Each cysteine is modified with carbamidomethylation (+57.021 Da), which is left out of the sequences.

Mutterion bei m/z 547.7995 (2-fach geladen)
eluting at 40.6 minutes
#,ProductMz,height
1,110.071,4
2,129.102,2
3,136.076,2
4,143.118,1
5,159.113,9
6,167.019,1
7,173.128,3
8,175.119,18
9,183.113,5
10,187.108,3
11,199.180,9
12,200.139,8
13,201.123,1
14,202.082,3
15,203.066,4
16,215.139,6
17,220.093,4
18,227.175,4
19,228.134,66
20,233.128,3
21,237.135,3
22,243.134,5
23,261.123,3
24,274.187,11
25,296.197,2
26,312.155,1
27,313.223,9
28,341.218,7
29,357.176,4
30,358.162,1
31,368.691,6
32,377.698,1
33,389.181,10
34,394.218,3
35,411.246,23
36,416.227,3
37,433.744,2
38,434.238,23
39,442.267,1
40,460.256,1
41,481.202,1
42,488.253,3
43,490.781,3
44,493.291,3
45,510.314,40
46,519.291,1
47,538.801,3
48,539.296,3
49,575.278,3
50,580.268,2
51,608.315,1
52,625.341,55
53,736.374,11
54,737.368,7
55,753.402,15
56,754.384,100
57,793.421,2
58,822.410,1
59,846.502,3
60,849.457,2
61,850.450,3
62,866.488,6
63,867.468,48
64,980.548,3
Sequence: GGLLQ(+0.98)DVHVR
ID confidence: 0.99
Mods: deamidation on Q5
Formula: C47H79N15O15
Bond coverage: 9 of 9
Protein: Mitogen-activated protein kinase 15 (MAPK15, Q8TD08)
Position in protein: 106-115
Peaks accounted for:
y1: 175.12
y2: 274.19
y3: 411.25
y4: 510.31
y5: 625.34
y6: 754.38
y6(2+): 377.70
y7: 867.47
y7(2+): 434.24
y8: 980.55
y8(2+): 490.78
y9(2+): 519.29
b3: 228.13
b4: 341.22
y3-NH3: 394.22
y4-NH3: 493.29
y5-NH3: 608.32
y6-H2O: 736.37
y6-H2O(2+): 368.69
y7-H2O: 849.46
a3: 200.14
a4: 313.22
prec-H2O(2+): 538.80
int. LL-CO: 199.18
int. LQ(+0.98)-CO: 215.14
int. LL: 227.18
int. VH: 237.14
int. LQ(+0.98): 243.13
int. LQ(+0.98)D: 358.16
int. Q(+0.98)DVH: 481.20
Imm-H: 110.07

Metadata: Sample origin: Homo sapiens. Enzyme used for proteolysis: trypsin. Dissociation method: HCD.